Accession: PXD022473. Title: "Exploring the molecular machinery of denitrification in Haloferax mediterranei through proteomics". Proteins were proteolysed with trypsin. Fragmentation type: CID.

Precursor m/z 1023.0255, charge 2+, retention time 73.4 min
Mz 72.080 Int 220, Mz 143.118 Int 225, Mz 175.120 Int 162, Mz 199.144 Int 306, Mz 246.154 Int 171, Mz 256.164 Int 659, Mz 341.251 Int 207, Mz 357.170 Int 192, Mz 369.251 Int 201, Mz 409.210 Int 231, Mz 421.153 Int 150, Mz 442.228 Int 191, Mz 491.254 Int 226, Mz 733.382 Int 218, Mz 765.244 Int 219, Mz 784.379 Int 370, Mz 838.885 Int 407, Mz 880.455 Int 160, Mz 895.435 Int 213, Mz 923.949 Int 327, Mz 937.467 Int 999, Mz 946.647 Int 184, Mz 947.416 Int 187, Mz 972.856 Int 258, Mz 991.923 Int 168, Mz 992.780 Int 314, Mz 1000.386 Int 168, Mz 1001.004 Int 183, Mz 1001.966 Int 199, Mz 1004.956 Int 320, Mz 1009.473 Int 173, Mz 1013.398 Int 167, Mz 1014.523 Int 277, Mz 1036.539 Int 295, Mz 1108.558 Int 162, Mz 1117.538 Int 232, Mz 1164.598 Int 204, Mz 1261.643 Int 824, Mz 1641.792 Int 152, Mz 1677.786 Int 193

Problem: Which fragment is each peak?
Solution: {"175.120": "y1", "246.154": "y2", "491.254": "y5", "733.382": "y7", "880.455": "y8", "937.467": "y9", "1036.539": "y10", "1164.598": "y11", "1261.643": "y12", "838.885": "y16²⁺", "895.435": "y17²⁺", "923.949": "y18²⁺", "199.144": "b2", "256.164": "b3", "369.251": "b4", "784.379": "b8", "1108.558": "b11", "1641.792": "b16", "341.251": "a4", "72.080": "imm V"}

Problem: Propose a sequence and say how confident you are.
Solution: VVGIGENDPQVGFELSSAAR (fairly high, 90%)

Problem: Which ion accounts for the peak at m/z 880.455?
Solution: The ion observed at m/z 880.455 is y8. It represents the last 8 residues (FELSSAAR), charge 1+.